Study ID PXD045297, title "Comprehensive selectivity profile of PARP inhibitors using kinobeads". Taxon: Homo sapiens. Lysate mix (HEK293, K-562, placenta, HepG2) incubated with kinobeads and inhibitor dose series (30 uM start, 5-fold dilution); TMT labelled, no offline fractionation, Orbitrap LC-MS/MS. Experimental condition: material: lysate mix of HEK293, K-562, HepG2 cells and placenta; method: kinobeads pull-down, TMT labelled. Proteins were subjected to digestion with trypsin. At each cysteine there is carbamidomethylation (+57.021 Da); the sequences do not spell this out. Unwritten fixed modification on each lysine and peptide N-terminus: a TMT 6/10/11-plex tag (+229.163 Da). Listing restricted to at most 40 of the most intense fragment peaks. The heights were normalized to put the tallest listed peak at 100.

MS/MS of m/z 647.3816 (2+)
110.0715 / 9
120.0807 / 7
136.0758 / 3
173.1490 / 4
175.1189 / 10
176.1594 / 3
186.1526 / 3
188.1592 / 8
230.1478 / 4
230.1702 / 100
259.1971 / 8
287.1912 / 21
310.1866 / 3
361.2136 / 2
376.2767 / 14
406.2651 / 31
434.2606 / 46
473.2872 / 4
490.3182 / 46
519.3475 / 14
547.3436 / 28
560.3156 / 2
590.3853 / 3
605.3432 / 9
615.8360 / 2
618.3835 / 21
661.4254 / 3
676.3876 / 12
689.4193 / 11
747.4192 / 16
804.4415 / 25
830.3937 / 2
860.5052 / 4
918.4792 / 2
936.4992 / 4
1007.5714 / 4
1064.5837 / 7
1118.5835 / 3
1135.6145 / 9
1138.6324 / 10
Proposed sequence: GFIAADNK (99%)
Error: -0.6 ppm
Matched intensity: 83%
Cleavages seen: 7 of 7
Specificity: one end was not made by the enzyme
Identified fragments:
110.0715 / 9 unknown
120.0807 / 7 F immonium
136.0758 / 3 unknown
173.1490 / 4 unknown
175.1189 / 10 unknown
176.1594 / 3 unknown
186.1526 / 3 unknown
188.1592 / 8 unknown
230.1478 / 4 unknown
230.1702 / 100 whole tag
259.1971 / 8 a1
287.1912 / 21 b1
310.1866 / 3 unknown
361.2136 / 2 unknown
376.2767 / 14 y1
406.2651 / 31 a2
434.2606 / 46 b2
473.2872 / 4 y2-NH3
490.3182 / 46 y2
519.3475 / 14 a3
547.3436 / 28 b3
560.3156 / 2 unknown
590.3853 / 3 a4
605.3432 / 9 y3
615.8360 / 2 unknown
618.3835 / 21 b4
661.4254 / 3 a5
676.3876 / 12 y4
689.4193 / 11 b5
747.4192 / 16 y5
804.4415 / 25 b6
830.3937 / 2 unknown
860.5052 / 4 y6
918.4792 / 2 b7
936.4992 / 4 unknown
1007.5714 / 4 y7
1064.5837 / 7 unknown
1118.5835 / 3 unknown
1135.6145 / 9 unknown
1138.6324 / 10 unknown